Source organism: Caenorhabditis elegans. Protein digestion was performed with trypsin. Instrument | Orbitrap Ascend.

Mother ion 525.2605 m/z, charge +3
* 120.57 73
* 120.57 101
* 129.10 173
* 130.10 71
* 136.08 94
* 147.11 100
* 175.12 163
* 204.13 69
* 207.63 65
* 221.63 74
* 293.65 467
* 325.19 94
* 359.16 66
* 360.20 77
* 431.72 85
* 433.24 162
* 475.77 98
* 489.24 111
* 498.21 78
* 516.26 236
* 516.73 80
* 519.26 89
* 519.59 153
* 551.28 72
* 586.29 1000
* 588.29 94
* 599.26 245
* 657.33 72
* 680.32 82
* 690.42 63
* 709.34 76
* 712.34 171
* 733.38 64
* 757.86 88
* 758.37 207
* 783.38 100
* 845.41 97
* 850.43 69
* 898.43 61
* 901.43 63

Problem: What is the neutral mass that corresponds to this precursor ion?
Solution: The calculation (m/z − 1.00728) × 3 returns 1572.760 Da.

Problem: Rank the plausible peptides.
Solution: RREYWALTYC[Carbamidomethyl]R
Confidence: 0.99

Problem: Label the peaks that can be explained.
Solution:
y4+ 599.26
y5+ 712.34
y1+ 175.12
precursor-NH3+++ 519.59
y6+ 783.38
b6-NH3+ 845.41
b4-NH3+ 588.29
imm(Y) 136.08
precursor-H2O+++ 519.26
b6++ 431.72
y3+ 498.21
y10++ 709.34
b3++ 221.63

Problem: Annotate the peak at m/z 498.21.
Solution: Identity of m/z 498.21: y3+ - the last 3 residues (YCR), charge 1+.